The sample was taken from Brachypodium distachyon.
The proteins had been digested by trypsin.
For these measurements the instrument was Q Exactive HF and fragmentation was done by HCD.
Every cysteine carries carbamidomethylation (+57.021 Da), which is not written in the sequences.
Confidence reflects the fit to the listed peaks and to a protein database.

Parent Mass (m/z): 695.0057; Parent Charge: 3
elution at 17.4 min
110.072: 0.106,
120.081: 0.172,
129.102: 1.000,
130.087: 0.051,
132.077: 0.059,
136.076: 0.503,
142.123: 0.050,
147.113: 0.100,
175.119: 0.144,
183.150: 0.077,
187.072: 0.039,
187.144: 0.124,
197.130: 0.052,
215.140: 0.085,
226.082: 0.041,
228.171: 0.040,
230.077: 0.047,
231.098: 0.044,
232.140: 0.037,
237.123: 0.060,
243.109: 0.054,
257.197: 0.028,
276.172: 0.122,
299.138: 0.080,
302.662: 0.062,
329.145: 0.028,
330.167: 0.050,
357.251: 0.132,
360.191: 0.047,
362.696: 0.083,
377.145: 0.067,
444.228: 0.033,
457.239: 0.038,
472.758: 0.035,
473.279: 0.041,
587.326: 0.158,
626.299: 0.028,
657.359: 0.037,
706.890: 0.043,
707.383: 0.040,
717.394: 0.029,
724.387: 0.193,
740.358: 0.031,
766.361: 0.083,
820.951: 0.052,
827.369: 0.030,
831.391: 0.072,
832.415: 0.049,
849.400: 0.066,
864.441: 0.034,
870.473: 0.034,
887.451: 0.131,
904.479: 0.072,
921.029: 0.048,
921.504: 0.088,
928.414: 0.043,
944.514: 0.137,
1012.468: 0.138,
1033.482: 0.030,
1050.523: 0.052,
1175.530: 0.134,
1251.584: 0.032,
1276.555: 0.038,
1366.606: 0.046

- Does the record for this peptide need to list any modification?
  No, there is none to report.

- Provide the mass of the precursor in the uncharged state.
  M = (m/z − 1.00728) × 3 = 2081.995 Da.

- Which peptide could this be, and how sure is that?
  KVNDFLDNSYYHNNLAR
ID confidence: firm

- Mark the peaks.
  {"H immonium": 110.072, "F immonium": 120.081, "Y immonium": 136.076, "y1": 175.119, "b2": 228.171, "b5 2+": 302.662, "internal-VND": 329.145, "y6 2+": 362.696, "internal-NDF": 377.145, "y7 2+": 444.228, "b4": 457.239, "y4": 473.279, "y5": 587.326, "y10 2+": 626.299, "b6": 717.394, "y6": 724.387, "y12 2+": 740.358, "b7": 832.415, "y7": 887.451, "y15 2+": 928.414, "b9": 1033.482, "y8": 1050.523, "y10": 1251.584, "y11": 1366.606}

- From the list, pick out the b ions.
  b2, b4, b5, b6, b7 and b9.

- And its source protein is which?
  Peroxidase (LOC100844881, I1HMS9), residues 262 to 278.

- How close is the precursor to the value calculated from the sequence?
  Calculated m/z 695.0046 implies an error of +1.6 ppm.

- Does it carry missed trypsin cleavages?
  Missed sites: 1, after K1.